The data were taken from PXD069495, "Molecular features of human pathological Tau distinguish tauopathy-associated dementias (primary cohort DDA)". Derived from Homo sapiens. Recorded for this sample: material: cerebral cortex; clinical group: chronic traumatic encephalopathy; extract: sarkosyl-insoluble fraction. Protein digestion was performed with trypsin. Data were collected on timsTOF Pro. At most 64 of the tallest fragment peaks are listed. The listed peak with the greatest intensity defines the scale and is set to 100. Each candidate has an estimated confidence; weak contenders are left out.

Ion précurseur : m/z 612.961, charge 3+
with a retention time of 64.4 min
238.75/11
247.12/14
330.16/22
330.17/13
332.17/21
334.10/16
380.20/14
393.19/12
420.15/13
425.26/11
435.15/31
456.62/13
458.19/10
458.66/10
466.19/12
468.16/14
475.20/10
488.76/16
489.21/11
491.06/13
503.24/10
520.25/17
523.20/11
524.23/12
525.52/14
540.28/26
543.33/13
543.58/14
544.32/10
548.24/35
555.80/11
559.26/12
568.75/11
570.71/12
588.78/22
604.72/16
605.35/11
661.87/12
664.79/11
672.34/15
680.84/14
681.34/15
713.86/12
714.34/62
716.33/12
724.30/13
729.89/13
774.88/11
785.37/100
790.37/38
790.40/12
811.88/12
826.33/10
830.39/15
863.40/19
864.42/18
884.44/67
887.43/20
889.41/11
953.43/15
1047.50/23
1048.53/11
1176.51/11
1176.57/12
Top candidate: ITDM(+15.99)ALEYVAC(+71.04)DLHR
Probability correct: 99%
Calculated mass: 1835.8546 Da | Explained intensity: 49%
Peak identities:
- b3, 330.16
- internal-M(+15.99)AL, 332.17
- internal-DM(+15.99)A, 334.10
- y6^2+, 393.19
- y3, 425.26
- internal-TDM(+15.99)A, 435.15
- y12^3+, 503.24
- y4, 540.28
- b5, 548.24
- y9^2+, 588.78
- y11^2+, 680.84
- y11^2+ isotope, 681.34
- y5, 714.34
- y6, 785.37
- b7, 790.37
- y13^2+, 811.88
- y7, 884.44
- b8, 953.43
- y8, 1047.50